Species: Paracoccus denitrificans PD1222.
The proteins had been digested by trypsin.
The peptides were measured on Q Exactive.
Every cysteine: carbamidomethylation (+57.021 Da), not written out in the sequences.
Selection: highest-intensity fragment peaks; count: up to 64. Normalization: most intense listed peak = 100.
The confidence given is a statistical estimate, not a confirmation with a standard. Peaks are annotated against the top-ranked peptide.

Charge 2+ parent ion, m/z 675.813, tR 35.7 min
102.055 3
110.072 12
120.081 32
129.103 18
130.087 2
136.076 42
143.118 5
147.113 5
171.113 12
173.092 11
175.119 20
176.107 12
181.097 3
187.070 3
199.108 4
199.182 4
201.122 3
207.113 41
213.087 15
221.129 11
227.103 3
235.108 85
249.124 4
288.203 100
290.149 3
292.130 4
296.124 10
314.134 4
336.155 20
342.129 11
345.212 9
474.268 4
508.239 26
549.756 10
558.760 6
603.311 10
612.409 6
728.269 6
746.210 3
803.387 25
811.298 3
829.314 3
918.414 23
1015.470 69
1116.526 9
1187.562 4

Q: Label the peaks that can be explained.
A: 175.119 -> y(1) +R, 288.203 -> y(2) +I, 474.268 -> y(4) +AD, 603.311 -> y(5) +E, 803.387 -> y(7) +EA, 918.414 -> y(8) +D, 1015.470 -> y(9) +P, 508.239 -> y(9)++, 1116.526 -> y(10) +T, 558.760 -> y(10)++, 1187.562 -> y(11) +A, 235.108 -> b(2) +YA, 336.155 -> b(3) +T, 549.756 -> y(10)-H2O++, 207.113 -> a(2), 171.113 -> internal TP-CO, 173.092 -> internal AT, 181.097 -> internal TP-H2O, 187.070 -> internal AD, 199.108 -> internal TP, 213.087 -> internal PD, 296.124 -> internal TPD-H2O, 314.134 -> internal TPD, 342.129 -> internal PDE, 102.055 -> E immonium, 136.076 -> Y immonium

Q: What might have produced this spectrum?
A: YATPDEAEADIR (0.99)